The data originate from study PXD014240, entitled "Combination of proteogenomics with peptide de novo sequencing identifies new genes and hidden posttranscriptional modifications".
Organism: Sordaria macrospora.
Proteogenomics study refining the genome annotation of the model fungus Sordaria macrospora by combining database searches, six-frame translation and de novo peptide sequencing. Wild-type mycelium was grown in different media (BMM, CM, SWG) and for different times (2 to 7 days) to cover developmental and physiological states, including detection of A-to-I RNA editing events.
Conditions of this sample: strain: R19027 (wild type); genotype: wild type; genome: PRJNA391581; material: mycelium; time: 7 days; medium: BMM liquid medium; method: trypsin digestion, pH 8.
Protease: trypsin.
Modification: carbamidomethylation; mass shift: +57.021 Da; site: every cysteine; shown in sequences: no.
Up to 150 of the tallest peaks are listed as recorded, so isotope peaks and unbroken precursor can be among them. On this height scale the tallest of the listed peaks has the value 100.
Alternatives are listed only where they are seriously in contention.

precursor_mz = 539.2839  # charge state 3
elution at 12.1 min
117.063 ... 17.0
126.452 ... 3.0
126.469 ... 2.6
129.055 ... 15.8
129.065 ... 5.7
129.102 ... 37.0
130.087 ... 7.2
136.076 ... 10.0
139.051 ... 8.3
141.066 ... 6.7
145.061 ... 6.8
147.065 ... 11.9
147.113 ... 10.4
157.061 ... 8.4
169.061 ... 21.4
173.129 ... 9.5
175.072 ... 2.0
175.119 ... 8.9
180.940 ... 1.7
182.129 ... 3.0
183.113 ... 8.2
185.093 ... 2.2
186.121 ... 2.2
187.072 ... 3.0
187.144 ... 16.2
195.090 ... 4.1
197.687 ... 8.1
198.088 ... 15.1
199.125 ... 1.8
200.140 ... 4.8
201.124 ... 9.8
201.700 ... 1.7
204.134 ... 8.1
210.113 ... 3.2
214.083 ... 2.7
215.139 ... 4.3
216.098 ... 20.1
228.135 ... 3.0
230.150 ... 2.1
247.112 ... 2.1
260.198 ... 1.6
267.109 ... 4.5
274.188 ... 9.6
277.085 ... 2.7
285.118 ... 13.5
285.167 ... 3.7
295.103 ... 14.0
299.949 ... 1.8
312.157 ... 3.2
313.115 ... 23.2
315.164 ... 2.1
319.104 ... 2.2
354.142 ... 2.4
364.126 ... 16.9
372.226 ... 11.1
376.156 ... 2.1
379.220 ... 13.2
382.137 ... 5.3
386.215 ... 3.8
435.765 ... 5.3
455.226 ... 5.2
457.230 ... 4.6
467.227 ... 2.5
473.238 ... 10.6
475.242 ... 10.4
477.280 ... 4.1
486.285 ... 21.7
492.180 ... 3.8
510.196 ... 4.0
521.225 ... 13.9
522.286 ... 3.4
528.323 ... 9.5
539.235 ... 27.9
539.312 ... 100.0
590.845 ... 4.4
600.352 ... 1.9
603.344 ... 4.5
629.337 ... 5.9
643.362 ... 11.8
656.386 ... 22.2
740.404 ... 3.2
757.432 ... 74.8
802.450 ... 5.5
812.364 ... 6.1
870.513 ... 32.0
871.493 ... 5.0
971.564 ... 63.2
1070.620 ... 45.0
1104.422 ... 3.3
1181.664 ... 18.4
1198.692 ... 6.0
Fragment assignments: 129.065 is int(AG), 129.102 is y1-H2O, 130.087 is y1-NH3, 145.061 is int(GS), 147.113 is y1, 157.061 is int(SS-H2O), 169.061 is b2-H2O, 173.129 is int(VT-CO), 175.072 is int(SS), 183.113 is int(VT-H2O), 187.072 is b2, 187.144 is int(TL-CO), 200.140 is int(QV-CO), 201.124 is int(VT), 204.134 is y2, 215.139 is int(TL), 216.098 is a3, 228.135 is int(QV), 285.167 is int(QR), 313.115 is b4-H2O, 315.164 is int(SQV), 372.226 is y4, 379.220 is y7++, 386.215 is int(TQR), 435.765 is y8++, 477.280 is y9-H2O++, 486.285 is y9++, 528.323 is y5, 590.845 is y11-H2O++, 643.362 is y12++, 656.386 is y6, 740.404 is y7-NH3, 757.432 is y7, 870.513 is y8, 971.564 is y9, 1070.620 is y10, 1181.664 is y11-NH3, 1198.692 is y11
Candidates, best first:
1) EGGSSQVTLTQRPAGK - almost certain, 99%
Modifications: none | Calculated mass: 1614.8325 Da | Error: -1.7 ppm | Intensity explained: 57% | Backbone bonds with an ion: 12 of 15 | Species: Sordaria macrospora | Observed mass: 1614.830 Da | Order not fixed by the main ion series: E1-G2, G3-S4, P13-A14